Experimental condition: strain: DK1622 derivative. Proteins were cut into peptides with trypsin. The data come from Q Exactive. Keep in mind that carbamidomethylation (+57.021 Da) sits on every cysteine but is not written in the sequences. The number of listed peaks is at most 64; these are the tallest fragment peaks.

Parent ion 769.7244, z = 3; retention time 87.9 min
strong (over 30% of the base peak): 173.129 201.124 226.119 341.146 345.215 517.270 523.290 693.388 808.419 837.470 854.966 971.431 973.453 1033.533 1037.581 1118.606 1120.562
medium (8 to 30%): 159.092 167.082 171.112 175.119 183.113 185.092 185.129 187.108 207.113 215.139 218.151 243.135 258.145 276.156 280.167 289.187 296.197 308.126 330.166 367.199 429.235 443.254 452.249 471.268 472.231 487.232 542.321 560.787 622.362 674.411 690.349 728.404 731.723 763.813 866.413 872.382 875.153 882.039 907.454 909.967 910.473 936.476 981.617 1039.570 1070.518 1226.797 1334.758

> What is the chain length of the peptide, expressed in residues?
A total of 22 residues.

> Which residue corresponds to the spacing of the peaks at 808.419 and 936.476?
With a residue mass of 128.059, glutamine (Q) matches the gap of 128.057.

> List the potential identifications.
* LSLEVWTDGSVSPQDAVAYAAK	99%

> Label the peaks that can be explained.
159.092	W immonium
167.082	int. SP-H2O
171.112	int. AV
173.129	a2
183.113	b2-H2O
185.092	int. SP
187.108	int. SV
201.124	b2
215.139	int. LE-CO
218.151	y2
226.119	int. PQ
243.135	int. LE
289.187	y3
296.197	b3-H2O
330.166	int. SLE
341.146	int. PQD
429.235	int. SLEV
443.254	b4
452.249	y4
517.270	y10++
523.290	y5
542.321	b5
560.787	y11++
622.362	y6
693.388	y7
728.404	b6
808.419	y8
936.476	y9
1033.533	y10
1070.518	b10-H2O
1120.562	y11

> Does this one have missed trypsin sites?
No.

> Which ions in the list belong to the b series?
b2, b4, b5 and b6.

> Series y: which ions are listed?
y2, y3, y4, y5, y6, y7, y8, y9, y10 and y11.

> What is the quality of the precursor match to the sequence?
The error is +3.6 ppm, given a calculated m/z of 769.7216.